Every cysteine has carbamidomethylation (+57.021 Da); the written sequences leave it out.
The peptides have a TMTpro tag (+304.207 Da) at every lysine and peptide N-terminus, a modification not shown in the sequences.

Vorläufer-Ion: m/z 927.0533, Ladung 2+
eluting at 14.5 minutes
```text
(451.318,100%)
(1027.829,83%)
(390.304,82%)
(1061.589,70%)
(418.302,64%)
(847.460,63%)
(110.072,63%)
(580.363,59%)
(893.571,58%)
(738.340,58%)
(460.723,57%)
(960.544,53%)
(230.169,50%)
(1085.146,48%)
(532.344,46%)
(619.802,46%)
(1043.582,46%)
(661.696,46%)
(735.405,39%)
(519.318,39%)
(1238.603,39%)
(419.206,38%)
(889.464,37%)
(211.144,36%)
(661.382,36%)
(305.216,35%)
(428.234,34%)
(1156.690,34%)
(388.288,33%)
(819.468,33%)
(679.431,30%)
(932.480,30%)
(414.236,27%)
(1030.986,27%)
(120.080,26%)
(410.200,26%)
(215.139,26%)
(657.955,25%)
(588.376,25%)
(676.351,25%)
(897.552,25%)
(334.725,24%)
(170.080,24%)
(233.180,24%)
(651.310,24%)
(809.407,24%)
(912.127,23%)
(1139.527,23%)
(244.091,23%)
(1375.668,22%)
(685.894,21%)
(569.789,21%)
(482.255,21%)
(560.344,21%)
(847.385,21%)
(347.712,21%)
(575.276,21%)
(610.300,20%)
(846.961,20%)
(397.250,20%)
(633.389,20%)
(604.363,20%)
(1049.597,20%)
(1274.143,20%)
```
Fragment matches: whole tag (305.22), a1+ (390.30), b1+ (418.30), y1+ (451.32), b2+ (532.34), y2+ (580.36), a3+ (633.39), b3+ (661.38), y3+ (679.43), a4+ (819.47), b4+ (847.46), y5+ (893.57), b5+ (960.54), b6-H2O+ (1043.58), b6+ (1061.59)
Candidate sequences:
1) INEWLTLVEK, 99%
Modifications: only the fixed ones; Calculated mass: 1852.0955 Da; Precursor error: -1.9 ppm; Backbone bonds with an ion: 9 of 9; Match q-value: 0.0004; Protein: Cytoplasmic dynein 1 heavy chain 1 (DYNC1H1, Q14204); Species: Homo sapiens; Precursor neutral mass: 1852.092 Da

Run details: The sample comes from Homo sapiens. Experimental condition: run type: fraction series; material: spinal cord tissue; extract: high-pH reversed-phase peptide fraction; fraction: 23. The digestion used trypsin. Acquisition details: instrument Orbitrap Astral, fragmentation HCD.